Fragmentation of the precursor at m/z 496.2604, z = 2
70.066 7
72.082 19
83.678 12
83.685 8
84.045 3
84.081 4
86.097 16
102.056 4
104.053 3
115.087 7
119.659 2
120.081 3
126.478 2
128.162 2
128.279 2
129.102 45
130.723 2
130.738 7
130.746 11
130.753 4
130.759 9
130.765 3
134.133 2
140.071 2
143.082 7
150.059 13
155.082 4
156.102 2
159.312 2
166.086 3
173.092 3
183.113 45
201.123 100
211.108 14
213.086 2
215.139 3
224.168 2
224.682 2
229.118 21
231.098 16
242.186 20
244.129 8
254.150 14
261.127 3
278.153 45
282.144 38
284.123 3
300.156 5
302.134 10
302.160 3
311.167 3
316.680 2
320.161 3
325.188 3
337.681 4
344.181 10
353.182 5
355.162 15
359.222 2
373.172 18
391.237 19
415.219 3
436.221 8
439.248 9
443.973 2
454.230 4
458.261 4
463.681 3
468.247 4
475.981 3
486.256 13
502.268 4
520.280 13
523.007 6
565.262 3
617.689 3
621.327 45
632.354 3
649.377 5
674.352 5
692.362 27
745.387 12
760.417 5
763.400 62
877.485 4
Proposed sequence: EVAATEIKM
ID confidence: 99%
Next best: n/a
Modified residues: none
Monoisotopic mass: 990.5056 Da
Error: +0.7 ppm
Cleavages seen: 7 of 8
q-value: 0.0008
Protein's organism: Homo sapiens
Measured neutral mass: 990.506 Da
Order taken from the database: E1-V2
What each peak is:
ion	m/z
a2	201.123
y7	763.400
y2	278.153
y5	621.327
b3-H2O	282.144
y6	692.362
b2	229.118
internal IK	242.186
y3	391.237
Imm-V	72.082
internal AATE	373.172
internal TE	231.098
Imm-L/I	86.097
b2-H2O	211.108
y1	150.059
y4	520.280
y7-H2O	745.387
internal TEI	344.181
internal ATE	302.134
internal AAT	244.129
internal AA-CO	115.087
internal AA	143.082
b3	300.156
b4-H2O	353.182
y6-H2O	674.352
y4-H2O	502.268
internal AT-H2O	155.082
y6-H2O^2	337.681
b5-H2O	454.230
Imm-K-NH3	84.081
a1	102.056
Imm-E-H2O	84.045
y5-H2O^2	302.160
internal AT	173.092
y5^2	311.167
y2-NH3	261.127
internal ATEI	415.219
internal ATE-H2O	284.123
Imm-M	104.053
internal TE-H2O	213.086

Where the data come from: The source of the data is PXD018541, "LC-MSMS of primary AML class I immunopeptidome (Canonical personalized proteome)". The sample derives from Homo sapiens. Sample conditions: material: leukemic blasts; clinical group: acute myeloid leukemia; extract: MHC class I peptides. Undigested sample; no protease applied. The mass spectrometer was Q Exactive HF.